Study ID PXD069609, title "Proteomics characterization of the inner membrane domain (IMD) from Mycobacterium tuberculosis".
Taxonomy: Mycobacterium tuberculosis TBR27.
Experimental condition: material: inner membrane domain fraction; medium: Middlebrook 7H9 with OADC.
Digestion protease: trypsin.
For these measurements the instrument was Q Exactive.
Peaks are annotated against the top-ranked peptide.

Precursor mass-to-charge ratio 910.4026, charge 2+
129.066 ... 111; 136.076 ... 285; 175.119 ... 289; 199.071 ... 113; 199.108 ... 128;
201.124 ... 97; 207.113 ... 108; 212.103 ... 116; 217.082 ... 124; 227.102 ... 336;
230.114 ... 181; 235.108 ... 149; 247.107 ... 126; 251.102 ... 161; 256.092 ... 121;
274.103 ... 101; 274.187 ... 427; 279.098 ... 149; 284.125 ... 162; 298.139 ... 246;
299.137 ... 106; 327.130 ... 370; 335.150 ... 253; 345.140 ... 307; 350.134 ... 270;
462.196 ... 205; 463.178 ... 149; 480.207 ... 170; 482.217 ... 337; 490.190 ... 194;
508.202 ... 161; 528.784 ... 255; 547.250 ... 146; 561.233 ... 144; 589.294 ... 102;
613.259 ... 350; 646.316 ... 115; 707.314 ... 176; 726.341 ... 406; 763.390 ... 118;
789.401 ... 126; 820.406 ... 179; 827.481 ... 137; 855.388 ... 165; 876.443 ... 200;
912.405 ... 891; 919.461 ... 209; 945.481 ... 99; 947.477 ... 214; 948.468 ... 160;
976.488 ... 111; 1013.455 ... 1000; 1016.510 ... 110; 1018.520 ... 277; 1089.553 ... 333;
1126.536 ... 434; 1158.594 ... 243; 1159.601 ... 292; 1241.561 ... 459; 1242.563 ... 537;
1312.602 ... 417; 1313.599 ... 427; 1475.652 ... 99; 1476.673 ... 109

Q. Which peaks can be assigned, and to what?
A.
y1 +R	175.119
y2 +C(cam)	335.150
y3 +F	482.217
y4 +M	613.259
y5 +L	726.341
y6 +E	855.388
y7 +G	912.405
y8 +T	1013.455
y9 +L	1126.536
y10 +D	1241.561
y11 +A	1312.602
y12 +Y	1475.652
b2 +AG	129.066
b3 +T	230.114
b4 +D	345.140
b5 +Y	508.202
b3-H2O	212.103
b4-H2O	327.130
b5-H2O	490.190
b6-H2O	561.233
a5	480.207
int TD-H2O	199.071
int YA-CO	207.113
int TD	217.082
int YA	235.108
int DY-CO	251.102
int GTD-H2O	256.092
int GTD	274.103
int DY	279.098
int DYA	350.134
imm(Y)	136.076
y10 M+1	1242.563
y11 M+1	1313.599
y12 M+1	1476.673

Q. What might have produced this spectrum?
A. AGTDYADLTGELMFC(cam)R (firm)
Further peaks fit a co-eluting peptide: HIHVQLVNDLNGTTVAAASSIEADVR/3 at m/z 910.81, with y2 274.187, y5 589.294, y7 789.401, b7 827.481, y8 876.443, y9 947.477, y10 1018.520, y11 1089.553